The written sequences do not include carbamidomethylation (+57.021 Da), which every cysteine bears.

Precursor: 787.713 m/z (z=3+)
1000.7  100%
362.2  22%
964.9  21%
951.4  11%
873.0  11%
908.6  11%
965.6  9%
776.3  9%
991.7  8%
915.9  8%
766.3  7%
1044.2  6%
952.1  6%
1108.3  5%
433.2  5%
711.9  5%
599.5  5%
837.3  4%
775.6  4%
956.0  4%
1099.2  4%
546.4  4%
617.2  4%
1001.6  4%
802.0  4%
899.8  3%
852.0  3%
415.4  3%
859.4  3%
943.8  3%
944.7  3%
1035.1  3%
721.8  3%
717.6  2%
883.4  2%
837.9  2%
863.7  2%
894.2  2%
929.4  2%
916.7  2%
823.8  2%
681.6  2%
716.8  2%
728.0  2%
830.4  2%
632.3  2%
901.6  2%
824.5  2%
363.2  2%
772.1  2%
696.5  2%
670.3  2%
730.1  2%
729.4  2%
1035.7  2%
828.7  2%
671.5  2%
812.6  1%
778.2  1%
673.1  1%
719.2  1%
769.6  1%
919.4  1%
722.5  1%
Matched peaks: 362.2 y3, 433.2 y4, 546.4 y5, 617.2 y6, 766.3 b16++, 802.0 b17++, 837.3 b18++, 873.0 b19++, 908.6 b20++, 964.9 b21++, 1044.2 b23++, 1108.3 b24++, 883.4 y10-H2O, 823.8 b19-H3PO4++, 859.4 b20-H3PO4++, 915.9 b21-H3PO4++, 951.4 b22-H3PO4++, 991.7 b22-H2O++, 1000.7 y11 or b22++, 363.2 y3 13C
Candidates:
#1 LPSAGHM(+15.99)DAAT(+79.97)AAAVAAAAALASQK (confidence 0.80)
#2 LPS(+79.97)AGHM(+15.99)DAATAAAVAAAAALASQK (confidence 0.20)

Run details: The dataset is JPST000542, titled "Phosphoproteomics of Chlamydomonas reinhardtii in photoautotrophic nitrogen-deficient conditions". Proteins were subjected to digestion with trypsin. Instrument | LTQ Orbitrap. Expect fragment mass errors of up to 0.5 m/z.